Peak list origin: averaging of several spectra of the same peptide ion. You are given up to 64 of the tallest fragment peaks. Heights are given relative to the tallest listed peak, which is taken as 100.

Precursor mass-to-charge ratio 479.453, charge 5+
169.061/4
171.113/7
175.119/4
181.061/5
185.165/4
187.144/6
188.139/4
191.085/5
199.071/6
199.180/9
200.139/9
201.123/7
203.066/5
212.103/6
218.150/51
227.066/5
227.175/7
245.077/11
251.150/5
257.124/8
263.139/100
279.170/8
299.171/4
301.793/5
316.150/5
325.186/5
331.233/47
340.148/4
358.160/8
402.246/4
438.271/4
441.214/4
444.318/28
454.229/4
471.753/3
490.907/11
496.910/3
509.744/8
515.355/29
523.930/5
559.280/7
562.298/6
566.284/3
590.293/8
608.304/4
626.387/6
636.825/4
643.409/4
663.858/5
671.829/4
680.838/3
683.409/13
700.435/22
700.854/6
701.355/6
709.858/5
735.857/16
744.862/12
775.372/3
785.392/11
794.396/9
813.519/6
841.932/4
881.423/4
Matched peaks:
171.113 internal LG
199.180 internal LL-CO
200.139 y2-H2O
201.123 y2-NH3
218.150 y2
227.066 b2-H2O
227.175 internal LL
245.077 b2
251.150 internal LH
257.124 internal GQA
299.171 internal LGQ
331.233 y3
340.148 b3-H2O
358.160 b3
444.318 y4
515.355 y5
590.293 b5-H2O
608.304 b5
626.387 y6-NH3
643.409 y6
683.409 y7-NH3
700.435 y7
775.372 b8-H2O
813.519 y8
Top hit: EDLLHGGAHKT(+79.97)NQVLGQALLAK, probability 0.90
Chemical formula: C101H170N31O34P; Calculated mass: 2392.2264 Da; Intensity explained: 48%; Protein match: Tryptophan synthase beta chain (trpB, P0A879); Location: 78-99; Order taken from the database: E1-D2, L4-H5, G6-V14, A21-K22

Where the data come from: Organism: Escherichia coli. Fragmentation | HCD.